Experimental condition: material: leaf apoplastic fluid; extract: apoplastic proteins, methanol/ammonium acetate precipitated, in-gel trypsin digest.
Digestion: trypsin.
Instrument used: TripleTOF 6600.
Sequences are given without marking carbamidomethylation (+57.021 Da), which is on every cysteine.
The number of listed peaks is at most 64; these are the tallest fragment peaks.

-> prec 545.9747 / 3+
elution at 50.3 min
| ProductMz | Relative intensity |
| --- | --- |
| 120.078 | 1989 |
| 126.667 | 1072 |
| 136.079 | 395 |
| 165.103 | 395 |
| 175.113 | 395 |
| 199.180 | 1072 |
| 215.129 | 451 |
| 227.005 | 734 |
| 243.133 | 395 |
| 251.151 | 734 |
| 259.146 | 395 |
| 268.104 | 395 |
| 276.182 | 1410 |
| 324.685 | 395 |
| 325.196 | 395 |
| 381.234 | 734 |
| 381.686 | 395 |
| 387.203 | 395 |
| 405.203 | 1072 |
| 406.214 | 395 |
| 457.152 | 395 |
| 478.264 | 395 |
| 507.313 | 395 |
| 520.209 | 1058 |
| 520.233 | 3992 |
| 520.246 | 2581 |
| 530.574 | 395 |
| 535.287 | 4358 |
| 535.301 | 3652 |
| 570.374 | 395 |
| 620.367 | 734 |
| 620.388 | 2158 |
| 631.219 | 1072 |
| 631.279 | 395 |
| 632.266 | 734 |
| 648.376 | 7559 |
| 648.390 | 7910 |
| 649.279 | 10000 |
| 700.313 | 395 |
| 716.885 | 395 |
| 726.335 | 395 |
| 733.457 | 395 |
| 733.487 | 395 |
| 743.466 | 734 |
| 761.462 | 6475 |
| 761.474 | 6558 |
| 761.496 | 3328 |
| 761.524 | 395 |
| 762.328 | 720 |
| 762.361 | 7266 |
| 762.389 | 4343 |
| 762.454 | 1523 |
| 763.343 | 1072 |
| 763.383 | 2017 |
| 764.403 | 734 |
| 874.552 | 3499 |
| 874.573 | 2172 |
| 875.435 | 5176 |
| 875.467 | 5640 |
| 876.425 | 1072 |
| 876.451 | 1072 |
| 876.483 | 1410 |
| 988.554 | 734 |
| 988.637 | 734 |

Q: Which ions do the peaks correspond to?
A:
| m/z | ion |
|---|---|
| 175.113 | y1 +R |
| 405.203 | y3 +ET |
| 520.233 | y4 +D |
| 649.279 | y5 +E |
| 762.361 | y6 +I |
| 381.686 | y6++ |
| 875.435 | y7 +L |
| 988.554 | y8 +I |
| 251.151 | b2 +HL |
| 478.264 | b5 +GGI |
| 535.301 | b6 +G |
| 648.376 | b7 +L |
| 324.685 | b7++ |
| 761.462 | b8 +I |
| 381.234 | b8++ |
| 874.552 | b9 +L |
| 259.146 | y2-NH3 |
| 387.203 | y3-H2O |
| 631.279 | y5-H2O |
| 632.266 | y5-NH3 |
| 743.466 | b8-H2O |
| 620.388 | a7 |
| 733.457 | a8 |
| 243.133 | int(IE) |
| 406.214 | y3 13C |
| 876.425 | y7 13C |
| 876.451 | y7 13C |

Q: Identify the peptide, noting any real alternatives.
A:
#1 HLGGIGLILIEDETR - very strong, 99%